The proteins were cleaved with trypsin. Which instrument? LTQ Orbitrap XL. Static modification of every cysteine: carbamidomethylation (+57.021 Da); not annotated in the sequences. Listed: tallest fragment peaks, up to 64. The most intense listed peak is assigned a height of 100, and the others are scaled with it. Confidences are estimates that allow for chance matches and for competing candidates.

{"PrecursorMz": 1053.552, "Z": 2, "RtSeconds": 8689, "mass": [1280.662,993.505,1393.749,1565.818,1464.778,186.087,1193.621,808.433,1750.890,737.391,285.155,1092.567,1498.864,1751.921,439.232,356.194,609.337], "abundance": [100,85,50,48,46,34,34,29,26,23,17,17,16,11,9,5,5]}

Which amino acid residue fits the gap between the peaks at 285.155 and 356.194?
Between the peaks lies a gap of 71.039, matching alanine (A), for which the residue mass is 71.037.

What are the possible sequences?
GQVAGQTALSTVGQAGAGLTYR
Probability: 99%

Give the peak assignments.
- b2+, 186.087
- b3+, 285.155
- b4+, 356.194
- y3+, 439.232
- y5+, 609.337
- y7+, 737.391
- y8+, 808.433
- y10+, 993.505
- y11+, 1092.567
- y12+, 1193.621
- y13+, 1280.662
- y14+, 1393.749
- y15+, 1464.778
- y16+, 1565.818
- y18+, 1750.890
- b20-NH3+, 1751.921

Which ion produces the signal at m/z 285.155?
m/z: 285.155 | Ion: b3+ | Description: the first 3 residues (GQV), charge 1+

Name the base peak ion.
Ion: y13+. m/z: 1280.662. Corresponds to the last 13 residues (STVGQAGAGLTYR), charge 1+.

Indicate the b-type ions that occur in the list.
b2, b3 and b4.